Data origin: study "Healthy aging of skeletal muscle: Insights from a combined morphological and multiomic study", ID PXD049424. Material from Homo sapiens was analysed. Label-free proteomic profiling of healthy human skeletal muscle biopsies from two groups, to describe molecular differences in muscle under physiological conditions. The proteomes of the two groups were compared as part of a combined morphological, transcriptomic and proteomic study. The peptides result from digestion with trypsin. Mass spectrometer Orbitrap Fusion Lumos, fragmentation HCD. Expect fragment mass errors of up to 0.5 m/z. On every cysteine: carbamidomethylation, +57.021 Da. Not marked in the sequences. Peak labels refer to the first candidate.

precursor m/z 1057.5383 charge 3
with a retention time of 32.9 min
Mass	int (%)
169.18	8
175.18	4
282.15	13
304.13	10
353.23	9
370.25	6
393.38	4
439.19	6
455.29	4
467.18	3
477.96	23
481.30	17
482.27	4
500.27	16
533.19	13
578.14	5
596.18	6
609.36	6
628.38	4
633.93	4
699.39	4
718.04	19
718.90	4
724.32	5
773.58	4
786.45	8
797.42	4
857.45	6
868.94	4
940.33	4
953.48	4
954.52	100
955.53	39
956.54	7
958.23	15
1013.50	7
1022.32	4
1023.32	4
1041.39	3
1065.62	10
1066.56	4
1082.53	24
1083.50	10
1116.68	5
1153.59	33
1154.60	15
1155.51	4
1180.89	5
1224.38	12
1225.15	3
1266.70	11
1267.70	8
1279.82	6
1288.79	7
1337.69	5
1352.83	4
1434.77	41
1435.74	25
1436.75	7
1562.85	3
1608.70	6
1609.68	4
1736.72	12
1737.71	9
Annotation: y1 +R at 175.18 | y4 +PVE at 500.27 | y5 +K at 628.38 | y6 +A at 699.39 | y7 +S at 786.45 | y8 +A at 857.45 | y9 +P at 954.52 | y9++ at 477.96 | y10 +Q at 1082.53 | y11 +A at 1153.59 | y12 +L at 1266.70 | y12++ at 633.93 | y13 +A at 1337.69 | y14 +P at 1434.77 | y14++ at 718.04 | y15 +Q at 1562.85 | y19++ at 958.23 | y20++ +K at 1022.32 | y21++ +S at 1065.62 | y23++ +ET at 1180.89 | y24++ +S at 1224.38 | y26++ +EQ at 1352.83 | b4 at 467.18 | b5 +E at 596.18 | b6 +Q at 724.32 | b8 +SE at 940.33 | b9 +T at 1041.39 | b15 at 1608.70 | b16 +Q at 1736.72 | b16++ at 868.94 | b5-H2O at 578.14 | b9-H2O at 1023.32 | a4 at 439.19 | y2 or b3 at 304.13 | y9 iso1 at 955.53 | y10 iso1 at 1083.50 | y11 iso1 at 1154.60 | y12 iso1 at 1267.70 | y14 iso1 at 1435.74 | b15 iso1 at 1609.68 | b16 iso1 at 1737.71
Potential peptides:
  TSDYEQSETSKPALAQPALAQPASAKPVER (prob. 99%)
PTMs: none
Formula: C136H220N38O49
Matched intensity: 78%
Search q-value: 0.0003
Organism: Homo sapiens
Precursor neutral mass: 3169.593 Da
Order taken from the database: T1-Y4, P12-A15, P27-E29